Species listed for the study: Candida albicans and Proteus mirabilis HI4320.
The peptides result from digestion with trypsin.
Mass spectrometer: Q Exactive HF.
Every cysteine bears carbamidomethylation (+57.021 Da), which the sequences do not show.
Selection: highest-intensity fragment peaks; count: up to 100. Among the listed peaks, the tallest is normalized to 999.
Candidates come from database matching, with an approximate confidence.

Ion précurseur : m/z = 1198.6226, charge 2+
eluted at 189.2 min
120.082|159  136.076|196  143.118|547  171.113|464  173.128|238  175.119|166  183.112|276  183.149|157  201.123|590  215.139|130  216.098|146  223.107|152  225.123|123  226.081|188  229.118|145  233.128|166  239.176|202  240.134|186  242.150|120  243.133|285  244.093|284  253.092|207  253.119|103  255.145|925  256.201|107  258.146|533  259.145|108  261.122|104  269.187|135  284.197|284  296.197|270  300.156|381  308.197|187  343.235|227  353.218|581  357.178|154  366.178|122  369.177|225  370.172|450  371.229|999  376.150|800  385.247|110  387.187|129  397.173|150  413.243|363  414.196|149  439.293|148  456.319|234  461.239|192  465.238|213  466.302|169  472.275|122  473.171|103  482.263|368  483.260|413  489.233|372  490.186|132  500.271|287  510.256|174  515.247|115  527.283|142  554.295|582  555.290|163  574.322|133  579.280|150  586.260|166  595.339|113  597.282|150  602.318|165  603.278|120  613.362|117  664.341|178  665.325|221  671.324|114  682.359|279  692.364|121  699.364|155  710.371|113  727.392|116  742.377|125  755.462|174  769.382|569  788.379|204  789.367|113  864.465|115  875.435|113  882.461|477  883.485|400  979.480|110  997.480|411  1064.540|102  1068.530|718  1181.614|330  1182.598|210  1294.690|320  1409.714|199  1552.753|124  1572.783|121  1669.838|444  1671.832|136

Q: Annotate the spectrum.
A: 255.15 (y2), 370.17 (y3), 483.26 (y4), 554.30 (y5), 682.36 (y6), 769.38 (y7), 882.46 (y8), 997.48 (y9), 1068.53 (y10), 1181.61 (y11), 1294.69 (y12), 1409.71 (y13), 1572.78 (y14), 1669.84 (y15), 201.12 (b2), 371.23 (b4), 613.36 (b6), 727.39 (b7), 465.24 (y4-H2O), 664.34 (y6-H2O), 665.33 (y6-NH3), 864.47 (y8-H2O), 979.48 (y9-H2O), 183.11 (b2-H2O), 296.20 (b3-H2O), 353.22 (b4-H2O), 466.30 (b5-H2O), 595.34 (b6-H2O), 710.37 (b7-NH3), 173.13 (a2), 343.24 (a4), 143.12 (internal IG-CO), 171.11 (internal IG), 215.14 (internal IE-CO), 216.10 (internal SQ), 225.12 (internal IE-H2O), 226.08 (internal EN-H2O), 229.12 (internal DL), 233.13 (internal PY-CO), 240.13 (internal SIG-H2O), 243.13 (internal IE), 244.09 (internal EN), 253.09 (internal DH), 258.15 (internal SIG), 261.12 (internal PY), 284.20 (internal IGI), 300.16 (internal GIE), 357.18 (internal IEN), 366.18 (internal LDH), 376.15 (internal PYD), 387.19 (internal ADLS), 414.20 (internal GIEN), 489.23 (internal PYDL), 602.32 (internal PYDLI), 136.08 (immonium Y)

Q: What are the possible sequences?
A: LSIGIENPYDLIADLSQALDHV (firm, 99%)

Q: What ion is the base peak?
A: m/z 371.229 is identified as b4, representing the first 4 residues (LSIG), charge 1+.

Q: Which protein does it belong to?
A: Methionine gamma-lyase (PMI1248, B4ETX8, Proteus mirabilis), residues 406 to 427.